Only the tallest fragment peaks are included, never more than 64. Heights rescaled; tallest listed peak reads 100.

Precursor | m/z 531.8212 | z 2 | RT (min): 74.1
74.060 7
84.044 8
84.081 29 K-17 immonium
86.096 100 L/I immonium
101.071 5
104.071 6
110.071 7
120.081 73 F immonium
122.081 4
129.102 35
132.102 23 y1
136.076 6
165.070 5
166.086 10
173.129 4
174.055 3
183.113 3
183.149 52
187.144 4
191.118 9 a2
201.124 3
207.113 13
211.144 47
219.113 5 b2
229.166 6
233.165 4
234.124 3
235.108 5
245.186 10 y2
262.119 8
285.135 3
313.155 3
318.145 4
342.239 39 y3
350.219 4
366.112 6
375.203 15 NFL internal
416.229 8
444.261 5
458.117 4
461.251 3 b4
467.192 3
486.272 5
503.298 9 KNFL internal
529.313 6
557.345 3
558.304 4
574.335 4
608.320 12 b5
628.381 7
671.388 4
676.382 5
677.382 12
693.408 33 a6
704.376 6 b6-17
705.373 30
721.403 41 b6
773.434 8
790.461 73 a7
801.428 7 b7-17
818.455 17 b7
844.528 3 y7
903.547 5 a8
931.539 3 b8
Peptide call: FAKNFLPIL (0.99)
PTMs: none
Calculated mass: 1061.6274 Da
Precursor mass error: +0.5 ppm
Bonds covered: 6 of 8
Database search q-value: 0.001
Taxon: Homo sapiens
Observed mass: 1061.628 Da
Order taken from the database: F1-A2, K3-N4

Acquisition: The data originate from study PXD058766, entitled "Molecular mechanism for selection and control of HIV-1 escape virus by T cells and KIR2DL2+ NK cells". Organisms in this study: Homo sapiens and Human immunodeficiency virus 1. The sample: strain: CD4.221-C*12:02; material: B lymphoblastoid cells; treatment: HIV-1 NL4-3 PolV472A infection; genotype: virus Pol V472A mutant; time: 3 days post infection; extract: HLA class I peptides (W6/32 immunoprecipitation); fraction: even fraction pool. The workflow contained no protease digestion step. Spectrometer: Q Exactive HF.